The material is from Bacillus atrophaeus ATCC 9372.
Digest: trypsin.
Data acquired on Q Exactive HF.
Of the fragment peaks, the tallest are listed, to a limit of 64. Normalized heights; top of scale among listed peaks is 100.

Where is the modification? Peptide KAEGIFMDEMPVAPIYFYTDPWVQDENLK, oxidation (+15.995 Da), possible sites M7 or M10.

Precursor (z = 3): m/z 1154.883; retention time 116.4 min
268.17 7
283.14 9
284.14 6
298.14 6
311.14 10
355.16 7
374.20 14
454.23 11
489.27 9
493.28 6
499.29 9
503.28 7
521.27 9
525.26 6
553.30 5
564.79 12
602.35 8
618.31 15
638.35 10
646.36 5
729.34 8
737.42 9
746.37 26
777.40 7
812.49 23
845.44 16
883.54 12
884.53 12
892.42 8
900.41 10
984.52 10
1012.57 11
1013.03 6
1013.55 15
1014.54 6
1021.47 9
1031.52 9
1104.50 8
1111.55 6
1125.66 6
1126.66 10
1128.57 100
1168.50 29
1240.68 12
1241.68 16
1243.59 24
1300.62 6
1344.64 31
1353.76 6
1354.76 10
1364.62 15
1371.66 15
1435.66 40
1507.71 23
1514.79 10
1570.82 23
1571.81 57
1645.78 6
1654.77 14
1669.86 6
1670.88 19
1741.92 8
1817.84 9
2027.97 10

b7+ at 777.40, b8+ at 892.42 and b9+ at 1021.47 can be matched with the modification on M10, but not with it on M7. M10 is the modified position, so the peptide reads KAEGIFMDEM(ox)PVAPIYFYTDPWVQDENLK.

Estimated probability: 0.99
Annotated peaks: 503.28 is y4+, 618.31 is y5+, 746.37 is y6+, 845.44 is y7+, 1031.52 is y8+, 1128.57 is y9+, 564.79 is y9++, 1243.59 is y10+, 1344.64 is y11+, 1507.71 is y12+, 1654.77 is y13+, 1817.84 is y14+, 2027.97 is y16+, 499.29 is b5+, 646.36 is b6+, 777.40 is b7+, 892.42 is b8+, 1021.47 is b9+, 1168.50 is b10+, 1364.62 is b12+, 1435.66 is b13+, 1645.78 is b15+, 729.34 is y6-NH3+, 1111.55 is y9-NH3+, 900.41 is y14-H2O++, 1104.50 is b10-CH4SO+, 1300.62 is b12-CH4SO+, 1371.66 is b13-CH4SO+, 268.17 is internal PVA, 283.14 is internal YF-CO, 284.14 is internal PW, 311.14 is internal YF, 521.27 is internal PIYF
Further peaks fit a co-eluting peptide: IAVGPEAVGC(cam)IDIEAPIIDNLK/2 at m/z 1154.12, with 489.27 is y4+, 602.35 is y5+, 638.35 is b7+, 737.42 is b8+, 812.49 is y7+, 1012.57 is y9+, 1240.68 is y11+, 1353.76 is y12+, 1570.82 is y14+